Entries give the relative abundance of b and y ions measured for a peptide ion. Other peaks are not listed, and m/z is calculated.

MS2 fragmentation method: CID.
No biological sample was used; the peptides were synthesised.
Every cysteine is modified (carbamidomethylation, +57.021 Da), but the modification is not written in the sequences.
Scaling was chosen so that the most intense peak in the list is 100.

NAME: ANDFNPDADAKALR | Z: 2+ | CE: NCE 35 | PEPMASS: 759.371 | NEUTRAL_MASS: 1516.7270
质荷比	相对强度 [%]	归属
288.203	2	y2
301.114	7	b3
359.240	7	y3
372.722	1	y7^2
430.235	1	y8^2
448.183	3	b4
478.762	8	y9^2
487.335	3	y4
535.783	7	y10^2
558.372	17	y5
562.226	10	b5
580.254	1	b11^2
609.317	24	y11^2
659.278	1	b6
666.831	14	y12^2
672.315	1	b13^2
673.399	7	y6
723.852	4	y13^2
744.436	12	y7
774.305	2	b7
845.342	1	b8
859.463	5	y8
956.516	100	y9
960.369	5	b9
1031.406	2	b10
1070.559	22	y10
1159.501	1	b11
1217.627	2	y11
1230.539	1	b12
1332.654	1	y12
1343.623	3	b13
1446.697	1	y13

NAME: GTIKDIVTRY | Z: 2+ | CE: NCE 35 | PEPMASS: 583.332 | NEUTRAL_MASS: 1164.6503
质荷比	相对强度 [%]	归属
182.081	4	y1
258.145	1	b5^2
272.160	1	b3
326.195	1	y5^2
338.182	6	y2
364.221	1	b7^2
400.255	4	b4
439.230	21	y3
447.756	30	y7^2
492.795	53	b9^2
504.298	16	y8^2
515.282	12	b5
538.298	28	y4
554.822	4	y9^2
628.366	6	b6
651.382	37	y5
727.435	6	b7
766.409	100	y6
828.483	2	b8
894.504	25	y7
984.584	6	b9
1007.588	3	y8

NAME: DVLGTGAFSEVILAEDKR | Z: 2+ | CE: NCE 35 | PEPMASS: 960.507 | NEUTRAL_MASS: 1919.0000
质荷比	相对强度 [%]	归属
303.214	15	y2
328.187	2	b3
385.208	1	b4
418.241	8	y3
486.256	4	b5
543.277	3	b6
547.283	15	y4
580.320	1	y10^2
614.314	5	b7
618.321	31	y5
689.372	5	y12^2
717.883	9	y13^2
731.405	43	y6
761.383	8	b8
768.407	13	y14^2
796.918	24	y15^2
844.489	41	y7
848.415	6	b9
853.460	52	y16^2
873.451	5	b17^2
902.994	45	y17^2
943.557	100	y8
977.457	5	b10
1072.600	17	y9
1076.526	8	b11
1159.632	40	y10
1189.610	7	b12
1302.694	6	b13
1306.700	35	y11
1373.731	5	b14
1377.737	11	y12
1434.759	22	y13
1502.774	2	b15
1535.806	5	y14
1592.828	10	y15
1617.801	5	b16
1705.912	1	y16
1745.896	1	b17

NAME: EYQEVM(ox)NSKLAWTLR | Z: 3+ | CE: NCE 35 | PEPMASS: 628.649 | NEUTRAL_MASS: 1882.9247
质荷比	相对强度 [%]	归属
288.169	9	y4^2
288.203	9	y2
293.113	3	b2
323.687	5	y5^2
380.229	4	y6^2
389.251	16	y3
421.172	3	b3
444.277	7	y7^2
487.793	4	y8^2
544.814	20	y9^2
563.248	4	b9^2
575.330	64	y4
618.332	100	y10^2
619.790	61	b10^2
646.367	57	y5
649.283	2	b5
655.308	6	b11^2
667.866	73	y11^2
732.387	90	y12^2
748.348	4	b12^2
759.451	13	y6
796.318	36	b6
796.417	36	y13^2
855.414	1	b14^2
877.948	4	y14^2
887.546	1	y7
910.361	2	b7
974.578	1	y8
997.393	1	b8
1088.621	1	y9
1125.488	1	b9

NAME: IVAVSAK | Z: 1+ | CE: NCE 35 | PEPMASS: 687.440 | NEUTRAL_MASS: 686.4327
质荷比	相对强度 [%]	归属
213.160	13	b2
218.150	5	y2
284.197	38	b3
305.182	85	y3
383.265	19	b4
404.250	51	y4
470.297	15	b5
475.287	100	y5
541.334	29	b6
574.356	10	y6

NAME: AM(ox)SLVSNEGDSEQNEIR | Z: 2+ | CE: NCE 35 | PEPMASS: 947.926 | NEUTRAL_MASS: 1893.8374
质荷比	相对强度 [%]	归属
288.203	9	y2
306.112	3	b3
417.246	6	y3
419.196	6	b4
495.728	1	y8^2
518.264	12	b5
524.239	1	y9^2
531.289	17	y4
588.760	1	y10^2
605.296	3	b6
645.781	1	y11^2
659.347	21	y5
689.297	2	y12^2
719.339	4	b7
738.832	1	y13^2
788.390	14	y6
795.374	4	y14^2
848.382	13	b8
875.422	35	y7
905.403	2	b9
990.449	13	y8
1020.430	14	b10
1047.470	65	y9
1107.462	3	b11
1176.513	27	y10
1236.505	5	b12
1290.556	26	y11
1364.563	6	b13
1377.588	100	y12
1476.656	25	y13
1478.606	10	b14
1589.740	4	y14
1607.649	4	b15
1676.772	5	y15
1720.733	7	b16

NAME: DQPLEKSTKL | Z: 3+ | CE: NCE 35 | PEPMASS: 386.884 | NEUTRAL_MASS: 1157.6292
质荷比	相对强度 [%]	归属
132.102	1	y1
181.126	1	y3^2
224.642	1	y4^2
244.093	11	b2
260.197	1	y2
288.689	1	y5^2
341.146	1	b3
353.211	1	y6^2
361.245	11	y3
409.753	1	y7^2
448.277	1	y4
450.227	1	b8^2
454.230	1	b4
458.279	100	y8^2
514.275	2	b9^2
522.308	1	y9^2
576.372	1	y5
583.272	1	b5
705.414	1	y6
711.367	1	b6
818.498	1	y7
899.447	1	b8